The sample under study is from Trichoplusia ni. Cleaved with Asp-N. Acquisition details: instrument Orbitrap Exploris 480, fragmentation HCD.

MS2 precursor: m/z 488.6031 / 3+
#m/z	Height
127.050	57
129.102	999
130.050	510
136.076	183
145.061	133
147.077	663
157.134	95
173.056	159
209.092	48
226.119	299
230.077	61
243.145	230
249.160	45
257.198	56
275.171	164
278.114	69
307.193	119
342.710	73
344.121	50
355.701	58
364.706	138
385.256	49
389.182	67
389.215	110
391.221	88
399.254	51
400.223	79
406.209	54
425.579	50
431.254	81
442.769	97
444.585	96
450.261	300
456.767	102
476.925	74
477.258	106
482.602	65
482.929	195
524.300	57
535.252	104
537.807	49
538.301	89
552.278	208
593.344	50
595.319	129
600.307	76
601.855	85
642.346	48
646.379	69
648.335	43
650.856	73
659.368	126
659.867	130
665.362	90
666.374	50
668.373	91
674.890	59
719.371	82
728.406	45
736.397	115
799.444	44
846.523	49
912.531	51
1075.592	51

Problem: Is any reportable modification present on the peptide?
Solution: No modification to report.

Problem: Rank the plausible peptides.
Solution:
1. DGGNKKKALYNKQ, 99%

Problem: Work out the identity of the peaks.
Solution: {"130.050": "y1-NH3", "136.076": "Imm-Y", "145.061": "a2", "147.077": "y1", "173.056": "b2", "230.077": "b3", "243.145": "int NK", "257.198": "int KK", "275.171": "y2", "278.114": "int YN", "344.121": "b4", "355.701": "b7-H2O^2", "364.706": "b7^2", "389.215": "y3", "391.221": "b8-H2O^2", "400.223": "b8^2", "406.209": "int YNK", "431.254": "y11^3", "450.261": "y12^3", "456.767": "b9^2", "482.602": "parent-H2O^3", "482.929": "parent-NH3^3", "535.252": "y4-NH3", "538.301": "b10^2", "552.278": "y4", "595.319": "b11^2", "600.307": "b6", "646.379": "y11^2", "648.335": "y5-NH3", "650.856": "b12-NH3^2", "659.368": "b12^2", "659.867": "b12^2 isotope", "665.362": "y5", "666.374": "y12-NH3^2", "674.890": "y12^2", "719.371": "y6-NH3", "728.406": "b7", "736.397": "y6", "799.444": "b8", "912.531": "b9", "1075.592": "b10"}